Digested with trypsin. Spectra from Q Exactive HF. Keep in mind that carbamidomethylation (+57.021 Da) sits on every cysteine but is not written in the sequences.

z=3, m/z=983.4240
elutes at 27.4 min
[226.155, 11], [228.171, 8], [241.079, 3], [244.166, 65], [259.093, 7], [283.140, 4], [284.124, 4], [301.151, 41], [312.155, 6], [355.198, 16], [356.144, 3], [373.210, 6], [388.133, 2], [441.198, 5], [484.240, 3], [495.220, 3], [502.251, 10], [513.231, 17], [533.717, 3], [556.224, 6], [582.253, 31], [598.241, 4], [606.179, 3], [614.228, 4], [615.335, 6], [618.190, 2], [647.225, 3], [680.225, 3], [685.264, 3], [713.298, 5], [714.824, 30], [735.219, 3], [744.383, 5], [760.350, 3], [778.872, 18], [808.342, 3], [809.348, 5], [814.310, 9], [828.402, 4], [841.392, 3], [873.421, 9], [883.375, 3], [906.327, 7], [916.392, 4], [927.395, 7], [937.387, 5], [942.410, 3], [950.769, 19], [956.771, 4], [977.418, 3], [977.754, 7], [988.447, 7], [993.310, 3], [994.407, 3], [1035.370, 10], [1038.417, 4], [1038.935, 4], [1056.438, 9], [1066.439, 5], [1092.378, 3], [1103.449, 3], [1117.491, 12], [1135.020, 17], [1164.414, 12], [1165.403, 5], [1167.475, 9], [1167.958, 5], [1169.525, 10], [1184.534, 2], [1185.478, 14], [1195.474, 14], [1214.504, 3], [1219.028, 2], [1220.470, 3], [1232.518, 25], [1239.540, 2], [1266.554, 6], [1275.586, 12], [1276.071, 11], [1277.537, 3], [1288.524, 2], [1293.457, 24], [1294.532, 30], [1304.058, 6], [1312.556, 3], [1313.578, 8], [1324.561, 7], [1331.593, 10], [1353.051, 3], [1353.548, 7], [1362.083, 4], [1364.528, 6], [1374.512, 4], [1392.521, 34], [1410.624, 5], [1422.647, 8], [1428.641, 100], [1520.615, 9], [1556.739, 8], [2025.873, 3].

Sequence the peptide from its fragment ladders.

The precursor m/z of 983.4240 at charge 3+ translates to a neutral mass of 2947.250 Da.

y ladder, starting at 19.018 for water plus a proton, read from the C-terminus:
y2 244.166: +225.148 = possibly K + P
y3 373.210: +129.044 = E
y4 502.251: +129.041 = E
y5 615.335: +113.084 = L/I
y6 744.383: +129.048 = E
y7 873.421: +129.038 = E
y8 988.447: +115.026 = D
y9 1117.491: +129.044 = E
y10 1232.518: +115.027 = D
y11 1331.593: +99.075 = V
y12 1428.641: +97.048 = P
y13 1556.739: +128.098 = K
Spacing between the final y ion and MH+: 1391.52 = residues not identified by this step

The b-ion series, read from the N-terminus, with a start of 1.007 (one proton):
b 301.151: +300.144 = residues not identified by this step
b 513.231: +212.080 = possibly D + P
b 680.225: +166.994 = S(+79.97)
b 906.327: +226.102 = possibly E + P
b 1035.370: +129.043 = E
b 1164.414: +129.044 = E
b 1293.457: +129.043 = E
b 1392.521: +99.064 = V
b 1520.615: +128.094 = K

These singly charged ions give only part of the sequence: <300.144><212.080>S(ph)<226.102>EEEVKPVDEDEELEE<225.148>. Read L as L or I.

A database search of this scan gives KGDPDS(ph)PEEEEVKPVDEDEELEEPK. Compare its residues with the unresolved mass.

The gap of 300.144 is KGD, calculated 300.143.
The gap of 212.080 is PD, calculated 212.080.
The gap of 226.102 is PE, calculated 226.095.
The gap of 225.148 is PK, calculated 225.148.
Whole peptide: calculated 2947.238 Da, measured 2947.250.

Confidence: secure, 99%
Peak identities:
y2-H2O 226.155
int. VK 228.171
y2 244.166
int. EE 259.093
b3-H2O 283.140
b3-NH3 284.124
b3 301.151
int. PVD 312.155
y3-H2O 355.198
int. PEE 356.144
y3 373.210
int. EEE 388.133
int. PVDE 441.198
y4-H2O 484.240
b5-H2O 495.220
y4 502.251
b5 513.231
b10-H3PO4^2+ 533.717
int. PVDED 556.224
b6-H3PO4 582.253
b11-H3PO4^2+ 598.241
int. PDS(ph)PE 606.179
int. PEEEE 614.228
y5 615.335
b11^2+ 647.225
b6 680.225
int. PVDEDE 685.264
int. PEEEEV 713.298
y12^2+ 714.824
y6 744.383
b14-H3PO4^2+ 760.350
y13^2+ 778.872
b8-H3PO4 808.342
b14^2+ 809.348
y14^2+ 828.402
y7 873.421
y22^3+ 883.375
b8 906.327
b16^2+ 916.392
b9-H3PO4 937.387
p-H3PO4^3+ 950.769
p-H2O^3+ 977.418
p-NH3^3+ 977.754
y8 988.447
b9 1035.370
b18^2+ 1038.417
b10-H3PO4 1066.439
y9 1117.491
y19^2+ 1135.020
b10 1164.414
b20^2+ 1167.475
y20-H3PO4^2+ 1169.525
b11-H3PO4 1195.474
y10-H2O 1214.504
y10 1232.518
b22-H3PO4^2+ 1239.540
b22^2+ 1288.524
b11 1293.457
b23-H3PO4^2+ 1304.058
y11-H2O 1313.578
y22^2+ 1324.561
y11 1331.593
b23^2+ 1353.051
b23^2+ isotope 1353.548
a12 1364.528
b12-H2O 1374.512
b12 1392.521
y12-H2O 1410.624
b13-H3PO4 1422.647
y12 1428.641
b13 1520.615
y13 1556.739